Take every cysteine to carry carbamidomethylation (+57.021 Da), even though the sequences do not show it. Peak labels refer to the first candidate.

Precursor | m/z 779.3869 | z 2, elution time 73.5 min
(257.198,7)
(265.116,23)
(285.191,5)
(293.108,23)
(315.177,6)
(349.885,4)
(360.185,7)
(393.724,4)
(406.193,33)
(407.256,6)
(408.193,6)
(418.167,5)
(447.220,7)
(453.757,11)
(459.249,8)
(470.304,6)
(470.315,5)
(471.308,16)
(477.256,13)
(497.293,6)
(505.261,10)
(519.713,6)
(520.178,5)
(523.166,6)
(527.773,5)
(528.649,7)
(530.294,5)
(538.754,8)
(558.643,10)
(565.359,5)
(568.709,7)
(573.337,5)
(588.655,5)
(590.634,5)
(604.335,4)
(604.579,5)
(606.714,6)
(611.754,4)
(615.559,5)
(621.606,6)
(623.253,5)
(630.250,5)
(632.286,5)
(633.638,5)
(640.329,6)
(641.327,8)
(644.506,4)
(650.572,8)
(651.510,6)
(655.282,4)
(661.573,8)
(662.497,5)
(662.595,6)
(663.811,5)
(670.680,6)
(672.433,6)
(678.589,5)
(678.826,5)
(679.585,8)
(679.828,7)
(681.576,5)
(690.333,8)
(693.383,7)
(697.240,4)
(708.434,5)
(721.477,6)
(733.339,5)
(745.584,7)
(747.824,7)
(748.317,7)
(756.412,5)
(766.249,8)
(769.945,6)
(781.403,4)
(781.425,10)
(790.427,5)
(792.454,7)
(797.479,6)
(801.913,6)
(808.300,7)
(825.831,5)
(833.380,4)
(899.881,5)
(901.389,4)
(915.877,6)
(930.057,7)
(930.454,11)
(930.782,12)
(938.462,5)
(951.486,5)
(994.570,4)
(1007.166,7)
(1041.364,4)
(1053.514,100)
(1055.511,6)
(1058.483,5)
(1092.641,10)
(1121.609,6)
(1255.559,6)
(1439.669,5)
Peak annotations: none
ID: unknown
Observed mass: 1556.759 Da

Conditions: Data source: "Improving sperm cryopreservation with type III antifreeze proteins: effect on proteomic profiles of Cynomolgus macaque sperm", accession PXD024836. Digest: trypsin. What were the spectra measured on? timsTOF Pro.